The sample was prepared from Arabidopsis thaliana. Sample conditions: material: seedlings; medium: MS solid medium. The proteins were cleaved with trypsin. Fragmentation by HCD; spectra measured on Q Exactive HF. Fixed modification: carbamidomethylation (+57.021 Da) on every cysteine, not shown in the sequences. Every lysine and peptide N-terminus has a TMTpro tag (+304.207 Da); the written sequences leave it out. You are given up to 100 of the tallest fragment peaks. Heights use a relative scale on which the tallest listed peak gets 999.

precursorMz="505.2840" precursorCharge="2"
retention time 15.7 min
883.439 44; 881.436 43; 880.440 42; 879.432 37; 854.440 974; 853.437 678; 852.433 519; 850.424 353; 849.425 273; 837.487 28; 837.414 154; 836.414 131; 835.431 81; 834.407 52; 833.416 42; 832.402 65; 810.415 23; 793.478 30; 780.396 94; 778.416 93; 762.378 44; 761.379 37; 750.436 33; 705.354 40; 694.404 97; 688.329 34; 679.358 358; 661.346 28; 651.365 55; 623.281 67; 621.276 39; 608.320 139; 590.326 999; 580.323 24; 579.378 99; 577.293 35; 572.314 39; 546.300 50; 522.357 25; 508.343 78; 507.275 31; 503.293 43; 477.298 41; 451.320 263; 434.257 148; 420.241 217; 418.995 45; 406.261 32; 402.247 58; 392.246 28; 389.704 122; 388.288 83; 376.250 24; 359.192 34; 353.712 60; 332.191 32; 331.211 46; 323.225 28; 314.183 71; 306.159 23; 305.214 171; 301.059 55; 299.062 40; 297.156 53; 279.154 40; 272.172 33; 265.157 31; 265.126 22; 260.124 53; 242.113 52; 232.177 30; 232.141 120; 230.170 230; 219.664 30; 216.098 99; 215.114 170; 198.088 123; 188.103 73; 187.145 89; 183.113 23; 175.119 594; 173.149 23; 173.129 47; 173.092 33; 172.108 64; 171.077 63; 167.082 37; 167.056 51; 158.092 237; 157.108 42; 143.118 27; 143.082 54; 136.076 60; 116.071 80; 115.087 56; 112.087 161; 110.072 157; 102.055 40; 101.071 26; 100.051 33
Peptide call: DSTAVGR [0.99]
PTMs: only the fixed ones | Precursor error: +1.0 ppm | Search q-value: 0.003
Annotated peaks:
112.087	immonium R-NH3
157.108	y(1)-H2O
158.092	y(1)-NH3
175.119	y(1)
215.114	y(2)-NH3
232.141	y(2)
242.113	int. STA-H2O
260.124	int. STA
305.214	cleaved tag
314.183	y(3)-NH3
331.211	y(3)
359.192	int. STAV
392.246	a(1)
402.247	y(4)
420.241	b(1)
503.293	y(5)
507.275	b(2)
572.314	y(6)-H2O
580.323	a(3)
590.326	y(6)
608.320	b(3)
651.365	a(4)
661.346	b(4)-H2O
679.358	b(4)